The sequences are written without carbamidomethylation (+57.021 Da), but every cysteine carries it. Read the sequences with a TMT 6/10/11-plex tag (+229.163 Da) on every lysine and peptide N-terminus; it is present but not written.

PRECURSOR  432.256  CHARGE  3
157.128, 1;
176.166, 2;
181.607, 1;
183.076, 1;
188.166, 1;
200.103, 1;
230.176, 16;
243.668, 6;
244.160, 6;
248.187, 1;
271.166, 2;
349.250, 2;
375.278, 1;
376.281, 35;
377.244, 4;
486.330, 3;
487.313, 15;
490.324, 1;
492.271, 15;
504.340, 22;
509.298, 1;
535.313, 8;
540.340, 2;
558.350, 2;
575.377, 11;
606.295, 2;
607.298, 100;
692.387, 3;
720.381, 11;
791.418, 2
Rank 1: FDDIAQK
Confidence: 0.99
Mods: only the fixed ones
Molecular formula: C53[13C]8H97N11[15N]2O17
Bond coverage: 6 of 6
From protein: D-tagatose-1,6-bisphosphate aldolase subunit GatY (gatY, Q8X4R2)
Position in protein: 87-93
Precursor neutral mass: 1293.746 Da
Residues whose order the peaks leave open: none
Explained peaks: y2-NH3++ (244.16) | a1 (349.25) | y1 (376.28) | b1 (377.24) | y2-H2O (486.33) | y2-NH3 (487.31) | b2 (492.27) | y2 (504.34) | y3-NH3 (558.35) | y3 (575.38) | b3 (607.30) | a4 (692.39) | b4 (720.38) | b5 (791.42)

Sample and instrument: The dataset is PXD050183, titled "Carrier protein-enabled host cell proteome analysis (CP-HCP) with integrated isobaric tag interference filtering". In terms of species, the sample is from Escherichia coli. Sample details: strain: DH5-alpha; material: cell lysate digest; medium: LB broth. Proteolytic enzyme: trypsin. Fragment spectra were generated by HCD and measured on Orbitrap Fusion.